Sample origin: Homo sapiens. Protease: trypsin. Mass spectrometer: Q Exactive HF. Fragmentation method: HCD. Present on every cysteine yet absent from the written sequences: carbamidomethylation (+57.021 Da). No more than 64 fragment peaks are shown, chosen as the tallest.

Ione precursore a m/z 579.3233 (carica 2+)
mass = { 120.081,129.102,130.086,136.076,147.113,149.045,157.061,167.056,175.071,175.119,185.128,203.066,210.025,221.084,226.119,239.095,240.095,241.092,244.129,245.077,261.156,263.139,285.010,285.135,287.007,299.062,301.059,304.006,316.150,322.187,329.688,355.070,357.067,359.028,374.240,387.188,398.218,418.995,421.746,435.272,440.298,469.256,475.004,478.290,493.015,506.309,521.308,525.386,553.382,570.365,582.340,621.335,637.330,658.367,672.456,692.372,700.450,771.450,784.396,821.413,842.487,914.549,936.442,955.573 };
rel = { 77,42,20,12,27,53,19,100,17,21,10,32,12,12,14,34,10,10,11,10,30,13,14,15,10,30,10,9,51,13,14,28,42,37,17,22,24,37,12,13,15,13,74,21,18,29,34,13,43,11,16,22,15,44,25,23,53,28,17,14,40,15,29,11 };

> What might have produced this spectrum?
SDLALHFLNK - very high

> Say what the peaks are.
120.081 imm. F
129.102 y1-H2O
130.086 y1-NH3
147.113 y1
175.071 a2
203.066 b2
244.129 y2-NH3
261.156 y2
316.150 b3
322.187 internal-ALH
329.688 y5(2+)
374.240 y3
387.188 b4
398.218 internal-LHF
421.746 y7(2+)
435.272 internal-LALH
469.256 internal-ALHF
478.290 y8(2+)
521.308 y4
637.330 b6
658.367 y5
771.450 y6
784.396 b7
842.487 y7
955.573 y8

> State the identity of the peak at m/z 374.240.
It is y3 at m/z 374.240: the last 3 residues (LNK), charge 1+.